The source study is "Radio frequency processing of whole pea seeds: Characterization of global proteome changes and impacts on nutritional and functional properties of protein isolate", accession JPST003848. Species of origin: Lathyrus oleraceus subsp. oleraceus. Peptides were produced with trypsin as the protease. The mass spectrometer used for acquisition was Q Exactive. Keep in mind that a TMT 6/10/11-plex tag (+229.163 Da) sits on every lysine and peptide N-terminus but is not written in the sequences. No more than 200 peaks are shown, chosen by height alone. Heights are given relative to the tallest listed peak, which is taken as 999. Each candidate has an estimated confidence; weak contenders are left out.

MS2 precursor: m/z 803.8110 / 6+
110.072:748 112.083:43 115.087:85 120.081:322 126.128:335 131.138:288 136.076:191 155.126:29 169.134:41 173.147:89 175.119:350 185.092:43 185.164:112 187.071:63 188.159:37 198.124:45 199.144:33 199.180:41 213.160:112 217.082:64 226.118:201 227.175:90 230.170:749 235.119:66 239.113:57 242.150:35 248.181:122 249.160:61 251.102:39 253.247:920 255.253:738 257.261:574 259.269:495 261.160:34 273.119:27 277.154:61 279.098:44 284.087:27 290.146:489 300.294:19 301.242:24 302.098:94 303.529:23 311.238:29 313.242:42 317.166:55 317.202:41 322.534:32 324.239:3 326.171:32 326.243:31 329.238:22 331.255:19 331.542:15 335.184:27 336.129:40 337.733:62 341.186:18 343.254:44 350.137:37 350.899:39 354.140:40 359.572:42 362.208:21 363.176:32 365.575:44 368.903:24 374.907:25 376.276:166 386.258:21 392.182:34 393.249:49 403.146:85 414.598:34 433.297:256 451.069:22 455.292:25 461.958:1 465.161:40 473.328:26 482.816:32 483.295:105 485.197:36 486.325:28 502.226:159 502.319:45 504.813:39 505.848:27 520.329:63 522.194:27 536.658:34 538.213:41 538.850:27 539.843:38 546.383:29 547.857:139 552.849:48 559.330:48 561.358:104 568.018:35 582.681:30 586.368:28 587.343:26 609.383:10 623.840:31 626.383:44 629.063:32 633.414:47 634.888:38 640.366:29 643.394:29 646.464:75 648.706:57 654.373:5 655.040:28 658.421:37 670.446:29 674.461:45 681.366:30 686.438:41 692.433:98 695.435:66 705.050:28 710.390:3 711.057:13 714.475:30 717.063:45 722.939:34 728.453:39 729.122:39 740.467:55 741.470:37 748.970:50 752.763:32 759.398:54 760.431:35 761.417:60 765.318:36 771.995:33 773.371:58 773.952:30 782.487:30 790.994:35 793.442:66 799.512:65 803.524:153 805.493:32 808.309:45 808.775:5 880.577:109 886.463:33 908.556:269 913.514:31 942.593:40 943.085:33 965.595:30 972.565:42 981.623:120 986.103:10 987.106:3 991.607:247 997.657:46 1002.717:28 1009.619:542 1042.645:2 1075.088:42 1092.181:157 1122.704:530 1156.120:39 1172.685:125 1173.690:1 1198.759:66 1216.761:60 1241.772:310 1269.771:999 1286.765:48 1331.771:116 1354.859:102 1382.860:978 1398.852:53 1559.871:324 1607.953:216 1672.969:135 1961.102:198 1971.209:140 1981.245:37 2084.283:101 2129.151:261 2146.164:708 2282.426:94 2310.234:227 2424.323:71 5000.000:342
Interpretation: SKPHTIFLPQHTDADYILVVLSGKAILTVLKPDDR
How sure: 99%
Modifications: only the fixed ones | Formula: C211[13C]16H370N50[15N]4O59 | Monoisotopic mass: 4816.8030 Da | Backbone bonds with an ion: 23 of 34 | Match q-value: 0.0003 | Precursor neutral mass: 4816.822 Da
Marked peaks:
- 110.072: imm(H)
- 120.081: imm(F)
- 126.128: tag reporter
- 131.138: tag reporter
- 136.076: imm(Y)
- 175.119: y1
- 185.164: int LV-CO
- 187.071: int DA
- 198.124: int PQ-CO
- 199.144: int VV
- 199.180: int IL-CO
- 213.160: int LV
- 217.082: int TD
- 226.118: int PQ
- 227.175: int IL
- 230.170: intact tag
- 235.119: int PH
- 239.113: int HT
- 249.160: int YI-CO
- 251.102: int DY-CO
- 261.160: int IF
- 273.119: y2-NH3
- 277.154: int YI
- 279.098: int DY
- 290.146: y2
- 302.098: int DAD
- 303.529: b4+++
- 317.202: b1
- 326.243: int ILV
- 336.129: int HTD-H2O
- 337.733: b2++
- 350.137: int ADY
- 354.140: int HTD
- 362.208: int TIF
- 363.176: int PQH
- 374.907: b6+++
- 386.258: b3++
- 392.182: int DYI
- 403.146: int TDAD
- 465.161: int DADY
- 485.197: y4-NH3
- 486.325: int GKA
- 502.226: y4
- 502.319: int SGK
- 536.658: b10+++
- 552.849: b6-H2O++
- 626.383: b7-H2O++
- 643.394: y9++
- 646.464: a2
- 654.373: b13+++
- 674.461: b2
- 695.435: y15+++
- 728.453: y16+++
- 942.593: y13++
- 972.565: y6
- 981.623: a5
- 986.103: y14++
- 991.607: b5-H2O
- 1009.619: b5
- 1042.645: y15++
- 1092.181: y16++
- 1122.704: b6
- 1172.685: y8
- 1173.690: y8 isotope
- 1241.772: a7
- 1269.771: b7
- 1354.859: a8
- 1382.860: b8
- 1398.852: y10
- 1961.102: b13
- 1971.209: y14
- 2084.283: y15
- 2129.151: b15-H2O
- 2282.426: y17
- 2310.234: b16